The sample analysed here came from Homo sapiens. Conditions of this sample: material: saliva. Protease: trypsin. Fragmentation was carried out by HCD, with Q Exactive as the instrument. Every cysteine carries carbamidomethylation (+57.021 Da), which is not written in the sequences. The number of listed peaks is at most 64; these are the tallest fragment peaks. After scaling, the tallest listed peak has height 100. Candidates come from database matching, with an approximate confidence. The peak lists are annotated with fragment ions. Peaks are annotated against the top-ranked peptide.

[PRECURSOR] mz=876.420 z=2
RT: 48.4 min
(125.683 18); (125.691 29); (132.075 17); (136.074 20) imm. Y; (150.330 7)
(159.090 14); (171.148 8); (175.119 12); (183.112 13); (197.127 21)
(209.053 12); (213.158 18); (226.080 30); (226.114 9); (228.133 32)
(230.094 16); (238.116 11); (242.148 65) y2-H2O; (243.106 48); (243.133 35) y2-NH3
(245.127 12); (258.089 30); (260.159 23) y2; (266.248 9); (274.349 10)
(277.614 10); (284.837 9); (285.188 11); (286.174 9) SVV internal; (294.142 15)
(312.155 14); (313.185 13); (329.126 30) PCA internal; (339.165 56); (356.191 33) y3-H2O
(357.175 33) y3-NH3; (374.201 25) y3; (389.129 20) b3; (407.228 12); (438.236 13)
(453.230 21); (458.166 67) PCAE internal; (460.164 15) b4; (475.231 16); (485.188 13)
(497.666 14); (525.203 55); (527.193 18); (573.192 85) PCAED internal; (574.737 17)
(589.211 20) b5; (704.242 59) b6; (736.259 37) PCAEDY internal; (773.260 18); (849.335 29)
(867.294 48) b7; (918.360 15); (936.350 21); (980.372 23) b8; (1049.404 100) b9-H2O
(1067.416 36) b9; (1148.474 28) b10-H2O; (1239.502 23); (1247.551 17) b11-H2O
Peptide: MPCAEDYLSVVLNQL (confidence 99%)
Modified residues: only the fixed ones | Elemental formula: C76H122N18O25S2 | Monoisotopic mass: 1750.8270 Da | Intensity explained: 51% | Precursor neutral mass: 1750.825 Da